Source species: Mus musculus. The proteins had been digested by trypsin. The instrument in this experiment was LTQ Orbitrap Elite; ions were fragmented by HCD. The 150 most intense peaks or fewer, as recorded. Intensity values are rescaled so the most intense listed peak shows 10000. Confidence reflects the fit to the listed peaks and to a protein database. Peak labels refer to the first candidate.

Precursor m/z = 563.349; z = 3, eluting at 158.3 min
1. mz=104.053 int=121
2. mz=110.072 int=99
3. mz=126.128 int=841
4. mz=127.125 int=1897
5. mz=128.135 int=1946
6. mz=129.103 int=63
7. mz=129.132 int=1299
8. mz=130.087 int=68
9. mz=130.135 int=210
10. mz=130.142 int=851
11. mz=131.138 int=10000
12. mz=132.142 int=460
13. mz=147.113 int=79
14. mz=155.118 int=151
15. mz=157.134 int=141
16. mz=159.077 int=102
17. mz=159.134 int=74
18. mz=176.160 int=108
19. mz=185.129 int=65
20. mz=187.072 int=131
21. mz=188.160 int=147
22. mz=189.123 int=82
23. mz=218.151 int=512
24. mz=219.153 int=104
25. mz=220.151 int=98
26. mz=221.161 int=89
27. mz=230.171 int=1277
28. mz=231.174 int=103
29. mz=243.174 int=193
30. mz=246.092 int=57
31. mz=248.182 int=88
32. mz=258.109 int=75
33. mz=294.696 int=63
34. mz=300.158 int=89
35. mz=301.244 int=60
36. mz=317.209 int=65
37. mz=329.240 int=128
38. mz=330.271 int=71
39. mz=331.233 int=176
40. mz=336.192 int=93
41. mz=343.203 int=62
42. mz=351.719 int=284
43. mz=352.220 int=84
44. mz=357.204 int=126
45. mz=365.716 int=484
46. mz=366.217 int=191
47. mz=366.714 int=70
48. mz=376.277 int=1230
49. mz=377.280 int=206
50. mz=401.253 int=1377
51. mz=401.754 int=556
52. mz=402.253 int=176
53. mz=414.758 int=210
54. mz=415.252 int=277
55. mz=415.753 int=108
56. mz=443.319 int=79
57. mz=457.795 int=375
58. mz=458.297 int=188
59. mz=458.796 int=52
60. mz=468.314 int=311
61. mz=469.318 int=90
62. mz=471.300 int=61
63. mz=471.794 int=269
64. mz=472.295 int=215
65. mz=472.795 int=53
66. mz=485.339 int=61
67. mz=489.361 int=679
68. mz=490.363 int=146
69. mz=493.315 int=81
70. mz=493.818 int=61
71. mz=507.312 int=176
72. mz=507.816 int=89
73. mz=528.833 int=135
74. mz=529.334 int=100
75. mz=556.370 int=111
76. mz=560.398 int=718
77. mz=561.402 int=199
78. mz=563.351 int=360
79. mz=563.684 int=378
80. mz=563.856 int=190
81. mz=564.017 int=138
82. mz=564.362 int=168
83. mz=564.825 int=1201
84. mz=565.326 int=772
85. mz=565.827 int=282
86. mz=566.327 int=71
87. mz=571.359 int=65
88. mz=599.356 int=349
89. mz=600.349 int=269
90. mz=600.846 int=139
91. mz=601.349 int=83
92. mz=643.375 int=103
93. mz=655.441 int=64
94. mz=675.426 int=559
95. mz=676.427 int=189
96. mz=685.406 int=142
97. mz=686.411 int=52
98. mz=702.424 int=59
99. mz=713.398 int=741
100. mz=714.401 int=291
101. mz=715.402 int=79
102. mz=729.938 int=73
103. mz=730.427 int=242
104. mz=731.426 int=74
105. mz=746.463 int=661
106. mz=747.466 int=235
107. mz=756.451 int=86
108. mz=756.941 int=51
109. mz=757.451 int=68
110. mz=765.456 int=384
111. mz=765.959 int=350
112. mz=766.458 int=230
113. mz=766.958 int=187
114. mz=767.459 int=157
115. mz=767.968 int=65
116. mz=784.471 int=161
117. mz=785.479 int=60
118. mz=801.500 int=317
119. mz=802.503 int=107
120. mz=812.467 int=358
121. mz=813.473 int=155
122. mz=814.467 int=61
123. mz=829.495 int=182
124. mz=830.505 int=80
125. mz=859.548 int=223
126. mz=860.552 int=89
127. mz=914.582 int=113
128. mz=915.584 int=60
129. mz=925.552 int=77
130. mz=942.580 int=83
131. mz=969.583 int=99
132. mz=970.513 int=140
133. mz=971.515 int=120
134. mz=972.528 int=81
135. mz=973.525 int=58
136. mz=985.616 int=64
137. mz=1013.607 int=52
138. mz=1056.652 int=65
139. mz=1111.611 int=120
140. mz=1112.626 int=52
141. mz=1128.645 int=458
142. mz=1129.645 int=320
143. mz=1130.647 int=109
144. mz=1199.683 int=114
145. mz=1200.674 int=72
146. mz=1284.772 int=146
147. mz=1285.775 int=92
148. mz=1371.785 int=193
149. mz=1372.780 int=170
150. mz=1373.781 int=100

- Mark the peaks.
  376.277 [y1]; 489.361 [y2]; 560.398 [y3]; 675.426 [y4]; 746.463 [y5]; 859.548 [y6]; 329.240 [b1]; 485.339 [b2]; 243.174 [b2^2]; 730.427 [b4]; 365.716 [b4^2]; 829.495 [b5]; 415.252 [b5^2]; 942.580 [b6]; 471.794 [b6^2]; 507.312 [b7^2]; 1128.645 [b8]; 1199.683 [b9]; 600.349 [b9^2]; 471.300 [y7-17^2]; 468.314 [b2-17]; 599.356 [b3-17]; 713.398 [b4-17]; 357.204 [b4-17^2]; 812.467 [b5-17]; 925.552 [b6-17]; 1111.611 [b8-17]; 301.244 [a1]; 801.500 [a5]; 914.582 [a6]; 563.351 [p^3]; 157.134 [int. LA-28]; 159.077 [int. AD-28]; 185.129 [int. LA]; 187.072 [int. AD]; 246.092 [int. MN]; 258.109 [int. ADA]; 300.158 [int. LAD]; 104.053 [imm(M)]; 230.171 [whole tag]; 126.128 [reporter ion]; 127.125 [reporter ion]; 128.135 [reporter ion]; 129.132 [reporter ion]; 130.135 [reporter ion]; 130.142 [reporter ion]; 131.138 [reporter ion]; 132.142 [reporter ion 13C]; 231.174 [whole tag 13C]; 366.217 [b4^2 13C]; 377.280 [y1 13C]; 415.753 [b5^2 13C]; 469.318 [b2-17 13C]; 472.295 [b6^2 13C]; 472.795 [b6^2 13C2]; 490.363 [y2 13C]; 507.816 [b7^2 13C]; 561.402 [y3 13C]; 563.684 [p^3 13C]; 564.017 [p^3 13C2]; 600.846 [b9^2 13C]; 601.349 [b9^2 13C2]; 676.427 [y4 13C]; 714.401 [b4-17 13C]; 715.402 [b4-17 13C2]; 731.426 [b4 13C]; 747.466 [y5 13C]; 802.503 [a5 13C]; 813.473 [b5-17 13C]; 830.505 [b5 13C]; 860.552 [y6 13C]; 915.584 [a6 13C]; 1129.645 [b8 13C]; 1130.647 [b8 13C2]

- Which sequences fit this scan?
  {"[+229.1629]-VRMNVLADALK[+229.1629]": "99%"}

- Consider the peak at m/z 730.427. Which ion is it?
  The ion b4 accounts for m/z 730.427: the first 4 residues (VRMN), charge 1+.

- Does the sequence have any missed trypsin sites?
  n = 1; after R2.